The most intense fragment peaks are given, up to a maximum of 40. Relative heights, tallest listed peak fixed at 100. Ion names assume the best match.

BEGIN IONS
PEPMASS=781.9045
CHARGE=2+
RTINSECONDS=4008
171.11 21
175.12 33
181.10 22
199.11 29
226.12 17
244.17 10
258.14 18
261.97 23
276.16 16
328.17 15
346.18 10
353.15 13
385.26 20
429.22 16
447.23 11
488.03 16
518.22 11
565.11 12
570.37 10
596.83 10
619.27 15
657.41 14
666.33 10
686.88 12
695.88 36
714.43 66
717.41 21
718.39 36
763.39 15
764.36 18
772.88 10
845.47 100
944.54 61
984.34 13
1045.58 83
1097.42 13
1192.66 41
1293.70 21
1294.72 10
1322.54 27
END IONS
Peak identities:
175.12 y1
385.26 y3
570.37 y5
657.41 y6
714.43 y7
845.47 y8
944.54 y9
1045.58 y10
1192.66 y11
596.83 y11 2+
1293.70 y12
695.88 y13 2+
518.22 b5
619.27 b6
686.88 y13-H2O 2+
353.15 b4-H2O
171.11 int(PT-CO)
181.10 int(PT-H2O)
199.11 int(PT)
328.17 int(PTF-H2O)
346.18 int(PTF)
447.23 int(PTFT)
Leading candidate: GDPTFTVMGSGKPLR (confidence 0.99)
Modifications: none
Calculated mass: 1561.7923 Da
Intensity explained: 69%
Bonds covered: 11 of 14
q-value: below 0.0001
Source protein: GDP-L-fucose synthase (A0A8R2QY22)
Location: 204-218

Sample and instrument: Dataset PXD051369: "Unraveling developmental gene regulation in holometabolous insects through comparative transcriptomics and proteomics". In terms of species, the sample is from Bombyx mori. Experimental condition: material: whole animal; time: pupa, day 3 post-pupation; stage: pupa. The digest was prepared with trypsin. Note that the data were acquired on Orbitrap Exploris 480 with HCD fragmentation.